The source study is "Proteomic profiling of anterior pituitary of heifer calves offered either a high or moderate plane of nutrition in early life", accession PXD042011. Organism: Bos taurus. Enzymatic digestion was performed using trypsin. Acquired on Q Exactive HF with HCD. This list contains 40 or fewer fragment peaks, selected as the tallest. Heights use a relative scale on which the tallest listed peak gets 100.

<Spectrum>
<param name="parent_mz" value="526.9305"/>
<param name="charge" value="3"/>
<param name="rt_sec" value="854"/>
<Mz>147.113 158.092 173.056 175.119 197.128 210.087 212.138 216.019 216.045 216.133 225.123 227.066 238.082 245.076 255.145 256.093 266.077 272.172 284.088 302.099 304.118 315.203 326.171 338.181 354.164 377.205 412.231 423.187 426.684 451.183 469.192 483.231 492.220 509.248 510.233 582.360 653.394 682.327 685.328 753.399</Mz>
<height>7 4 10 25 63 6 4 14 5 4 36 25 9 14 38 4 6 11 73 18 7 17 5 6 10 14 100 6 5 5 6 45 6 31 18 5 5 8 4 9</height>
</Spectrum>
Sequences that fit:
1. SKAEDHEEAGPLPAK 0.90
Formula: C67H107N19O25
Calculated mass: 1577.7686 Da
Error: +0.7 ppm
Cleavages seen: 5 of 14
Precursor neutral mass: 1577.770 Da
Order not shown by the fragments: S1-K2, A3-E8, G10-L12, P13-A14
Peaks accounted for: y(3) (315.203), y(13) 2+ (682.327), y(1) (147.113), y(7) (653.394), y(6) (582.360), b(2) (216.133)